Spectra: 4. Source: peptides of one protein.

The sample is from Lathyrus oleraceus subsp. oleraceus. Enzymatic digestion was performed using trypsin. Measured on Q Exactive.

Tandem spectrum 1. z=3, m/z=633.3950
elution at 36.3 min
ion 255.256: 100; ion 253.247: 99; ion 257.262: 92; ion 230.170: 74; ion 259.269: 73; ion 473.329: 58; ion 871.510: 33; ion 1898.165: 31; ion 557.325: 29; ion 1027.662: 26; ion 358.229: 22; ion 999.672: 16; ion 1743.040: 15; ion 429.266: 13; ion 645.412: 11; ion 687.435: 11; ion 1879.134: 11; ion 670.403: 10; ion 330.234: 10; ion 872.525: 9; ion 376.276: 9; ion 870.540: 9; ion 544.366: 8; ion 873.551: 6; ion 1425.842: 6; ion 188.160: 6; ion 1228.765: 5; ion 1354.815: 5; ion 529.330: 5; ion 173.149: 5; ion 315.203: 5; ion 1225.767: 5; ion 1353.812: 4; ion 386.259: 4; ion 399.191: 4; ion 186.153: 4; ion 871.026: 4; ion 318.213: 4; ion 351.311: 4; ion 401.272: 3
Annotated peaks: 376.276 (y(1)+ +K[TMT6plex]) | 473.329 (y(2)+ +P) | 544.366 (y(3)+ +A) | 645.412 (y(4)+ +T) | 871.510 (y(6)+ +PE) | 1228.765 (y(7)+ +K[TMT6plex]) | 358.229 (b(1)+ +[TMT6plex]-Q) | 429.266 (b(2)+ +A) | 557.325 (b(3)+ +Q) | 670.403 (b(4)+ +L) | 1027.662 (b(5)+ +K[TMT6plex]) | 1354.815 (b(8)+ +PET) | 1425.842 (b(9)+ +A) | 330.234 (a(1)+) | 401.272 (a(2)+) | 529.330 (a(3)+) | 999.672 (a(5)+) | 1898.165 (precursor+) | 399.191 (PETA internal) | 230.170 (cleaved tag)
Candidate: [TMT6plex]-QAQLK[TMT6plex]PETAPK[TMT6plex] - 0.99

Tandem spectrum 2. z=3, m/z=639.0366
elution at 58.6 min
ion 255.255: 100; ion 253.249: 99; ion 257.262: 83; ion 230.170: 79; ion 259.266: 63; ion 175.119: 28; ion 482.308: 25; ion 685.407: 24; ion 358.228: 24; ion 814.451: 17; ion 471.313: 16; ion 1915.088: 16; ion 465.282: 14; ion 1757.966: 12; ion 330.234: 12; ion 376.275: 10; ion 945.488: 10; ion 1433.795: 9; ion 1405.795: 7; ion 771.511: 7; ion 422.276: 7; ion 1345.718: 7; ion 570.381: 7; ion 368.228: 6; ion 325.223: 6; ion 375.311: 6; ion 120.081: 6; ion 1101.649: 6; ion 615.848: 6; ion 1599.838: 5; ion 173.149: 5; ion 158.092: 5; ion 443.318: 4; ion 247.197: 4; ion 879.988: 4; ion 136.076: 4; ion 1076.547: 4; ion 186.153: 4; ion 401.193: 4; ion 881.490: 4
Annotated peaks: 175.119 (y(1)+ +R) | 482.308 (y(4)+ +PPL) | 1101.649 (y(7)+ +MMK[TMT6plex]) | 615.848 (y(8)++ +E) | 1345.718 (y(9)+ +D) | 358.228 (b(1)+ +[TMT6plex]-Q) | 471.313 (b(2)+ +L) | 570.381 (b(3)+ +V) | 685.407 (b(4)+ +D) | 814.451 (b(5)+ +E) | 945.488 (b(6)+ +M) | 1433.795 (b(8)+ +MK[TMT6plex]) | 158.092 (y(1)-NH3+) | 368.228 (y(3)-NH3+) | 465.282 (y(4)-NH3+) | 330.234 (a(1)+) | 443.318 (a(2)+) | 1405.795 (a(8)+) | 1915.088 (precursor+) | 230.170 (cleaved tag)
Candidate: [TMT6plex]-QLVDEMMK[TMT6plex]PPLR - 0.99

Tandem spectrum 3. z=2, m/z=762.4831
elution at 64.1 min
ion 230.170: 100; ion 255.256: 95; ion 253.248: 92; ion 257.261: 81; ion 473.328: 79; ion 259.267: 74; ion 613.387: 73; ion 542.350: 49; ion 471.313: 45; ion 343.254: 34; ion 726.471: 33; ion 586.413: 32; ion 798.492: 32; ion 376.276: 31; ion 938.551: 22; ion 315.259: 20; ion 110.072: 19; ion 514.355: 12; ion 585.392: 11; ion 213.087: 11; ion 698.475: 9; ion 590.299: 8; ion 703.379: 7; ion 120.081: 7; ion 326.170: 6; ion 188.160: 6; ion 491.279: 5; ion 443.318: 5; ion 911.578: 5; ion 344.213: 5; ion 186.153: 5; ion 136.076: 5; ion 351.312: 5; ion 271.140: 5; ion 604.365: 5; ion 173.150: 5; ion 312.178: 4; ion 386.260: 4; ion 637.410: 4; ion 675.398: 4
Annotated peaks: 376.276 (y(1)+ +K[TMT6plex]) | 473.328 (y(2)+ +P) | 586.413 (y(3)+ +L) | 798.492 (y(5)+ +PD) | 911.578 (y(6)+ +L) | 343.254 (b(1)+ +[TMT6plex]-L) | 471.313 (b(2)+ +Q) | 542.350 (b(3)+ +A) | 613.387 (b(4)+ +A) | 726.471 (b(5)+ +L) | 938.551 (b(7)+ +PD) | 315.259 (a(1)+) | 443.318 (a(2)+) | 514.355 (a(3)+) | 585.392 (a(4)+) | 698.475 (a(5)+) | 213.087 (PD internal) | 271.140 (QAA internal) | 326.170 (LPD internal) | 230.170 (cleaved tag)
Candidate: [TMT6plex]-LQAALPDLPK[TMT6plex] - 0.99

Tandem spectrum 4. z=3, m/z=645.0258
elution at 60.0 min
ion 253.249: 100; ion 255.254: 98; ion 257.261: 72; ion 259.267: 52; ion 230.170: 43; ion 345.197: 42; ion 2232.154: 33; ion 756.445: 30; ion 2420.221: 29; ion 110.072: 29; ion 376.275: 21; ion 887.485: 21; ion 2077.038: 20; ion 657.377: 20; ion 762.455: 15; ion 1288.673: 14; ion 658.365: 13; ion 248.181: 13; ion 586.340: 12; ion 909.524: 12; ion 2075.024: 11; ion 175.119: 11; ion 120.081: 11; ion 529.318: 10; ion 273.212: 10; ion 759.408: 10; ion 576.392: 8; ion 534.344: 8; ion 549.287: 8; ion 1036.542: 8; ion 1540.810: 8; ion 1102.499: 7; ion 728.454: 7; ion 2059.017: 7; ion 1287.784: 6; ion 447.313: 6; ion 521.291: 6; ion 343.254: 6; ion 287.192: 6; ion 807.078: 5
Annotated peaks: 376.275 (y(1)+ +K[TMT6plex]) | 576.392 (y(3)+ +SI) | 762.455 (y(5)+ +GE) | 909.524 (y(6)+ +F) | 343.254 (b(1)+ +[TMT6plex]-L) | 586.340 (b(3)+ +NE) | 657.377 (b(4)+ +A) | 756.445 (b(5)+ +V) | 887.485 (b(6)+ +M) | 728.454 (a(5)+) | 110.072 (immonium H) | 120.081 (immonium F) | 230.170 (cleaved tag)
Candidate: [TMT6plex]-LNEAVMHFGESIK[TMT6plex] - 0.99

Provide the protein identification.
Cyanate hydratase (CYN, A0A9D4W7E6, Pisum sativum).

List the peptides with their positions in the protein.
QAQLKPETAPK (44-54), LQAALPDLPK (55-64), QLVDEMMKPPLR (65-76), LNEAVMHFGESIK (91-103).

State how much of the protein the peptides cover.
46 of 165 residues; coverage 28%.